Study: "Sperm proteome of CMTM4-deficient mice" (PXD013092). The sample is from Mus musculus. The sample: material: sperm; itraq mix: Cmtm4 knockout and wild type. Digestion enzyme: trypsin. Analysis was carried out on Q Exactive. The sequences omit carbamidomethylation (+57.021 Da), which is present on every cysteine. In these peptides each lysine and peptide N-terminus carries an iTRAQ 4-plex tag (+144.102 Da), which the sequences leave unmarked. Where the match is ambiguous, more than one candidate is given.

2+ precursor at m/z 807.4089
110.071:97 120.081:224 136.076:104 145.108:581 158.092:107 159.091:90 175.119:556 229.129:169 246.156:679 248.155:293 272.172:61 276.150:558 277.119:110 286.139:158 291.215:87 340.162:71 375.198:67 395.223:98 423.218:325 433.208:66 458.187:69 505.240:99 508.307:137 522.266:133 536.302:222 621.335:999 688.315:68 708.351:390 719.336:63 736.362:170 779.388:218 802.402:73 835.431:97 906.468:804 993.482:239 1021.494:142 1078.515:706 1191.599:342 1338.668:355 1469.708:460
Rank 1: MFLGDAVDVFEAR
How sure: firm
Next best: -
Error: -0.5 ppm; Explained intensity: 89%; Bond coverage: 12 of 12; Observed mass: 1612.803 Da; Order taken from the database: none
Interpreted peaks: 175.119 [y1], 246.156 [y2], 375.198 [y3], 522.266 [y4], 621.335 [y5], 736.362 [y6], 835.431 [y7], 906.468 [y8], 1021.494 [y9], 1078.515 [y10], 1191.599 [y11], 1338.668 [y12], 276.150 [b1], 423.218 [b2], 536.302 [b3], 708.351 [b5], 779.388 [b6], 993.482 [b8], 158.092 [y1-NH3], 229.129 [y2-NH3], 505.240 [y4-NH3], 719.336 [y6-NH3], 248.155 [a1], 395.223 [a2], 508.307 [a3], 277.119 [FE internal], 286.139 [LGD internal], 433.208 [FLGD internal], 120.081 [F immonium], 145.108 [tag ion]